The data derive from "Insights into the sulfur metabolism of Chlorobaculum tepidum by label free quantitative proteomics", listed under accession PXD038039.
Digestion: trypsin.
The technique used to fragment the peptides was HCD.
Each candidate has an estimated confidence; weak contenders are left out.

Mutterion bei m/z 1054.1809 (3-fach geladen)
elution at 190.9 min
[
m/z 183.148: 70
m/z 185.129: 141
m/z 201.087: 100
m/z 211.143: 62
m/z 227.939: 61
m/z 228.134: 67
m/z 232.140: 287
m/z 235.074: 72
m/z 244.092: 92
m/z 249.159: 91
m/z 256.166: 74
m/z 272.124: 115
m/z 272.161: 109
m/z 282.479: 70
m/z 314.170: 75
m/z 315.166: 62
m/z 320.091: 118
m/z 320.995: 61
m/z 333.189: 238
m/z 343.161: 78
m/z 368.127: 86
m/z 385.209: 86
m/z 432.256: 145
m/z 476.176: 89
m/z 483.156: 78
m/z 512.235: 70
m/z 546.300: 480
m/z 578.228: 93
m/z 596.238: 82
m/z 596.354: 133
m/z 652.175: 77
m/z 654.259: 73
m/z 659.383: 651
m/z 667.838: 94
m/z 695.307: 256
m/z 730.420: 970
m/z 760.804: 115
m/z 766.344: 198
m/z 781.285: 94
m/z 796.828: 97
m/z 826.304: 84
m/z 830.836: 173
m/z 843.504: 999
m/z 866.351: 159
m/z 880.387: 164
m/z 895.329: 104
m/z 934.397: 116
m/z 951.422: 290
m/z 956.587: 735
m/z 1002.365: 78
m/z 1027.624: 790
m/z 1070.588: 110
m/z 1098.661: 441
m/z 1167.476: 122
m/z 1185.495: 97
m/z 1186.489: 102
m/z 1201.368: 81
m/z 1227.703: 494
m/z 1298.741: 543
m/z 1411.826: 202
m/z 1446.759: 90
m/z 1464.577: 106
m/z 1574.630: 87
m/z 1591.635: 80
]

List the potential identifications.
1. LYGM[Oxidation]DVANASM[Oxidation]YDGASALAEAALIALNVTGR, 99%

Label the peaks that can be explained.
AL internal: 185.13
AE internal: 201.09
LN internal: 228.13
y2: 232.14
SM[Oxidation] internal: 235.07
DGA internal: 244.09
a2: 249.16
ALA internal: 256.17
AEA internal: 272.12
SAL internal: 272.16
LAE internal: 314.17
NVT internal: 315.17
GM[Oxidation]D internal: 320.09
y3: 333.19
AEAA internal: 343.16
YGM[Oxidation] internal: 368.13
ALAE internal: 385.21
y4: 432.26
YGM[Oxidation]D internal: 483.16
y5: 546.30
b5-H2O: 578.23
b5: 596.24
y6: 659.38
b6: 695.31
y7: 730.42
b7: 766.34
y8: 843.50
b8: 880.39
b9-NH3: 934.40
b9: 951.42
y9: 956.59
y10: 1027.62
y11: 1098.66
b11-H2O: 1167.48
b11: 1185.50
b11 isotope: 1186.49
y12: 1227.70
y13: 1298.74
y14: 1411.83
b15: 1591.64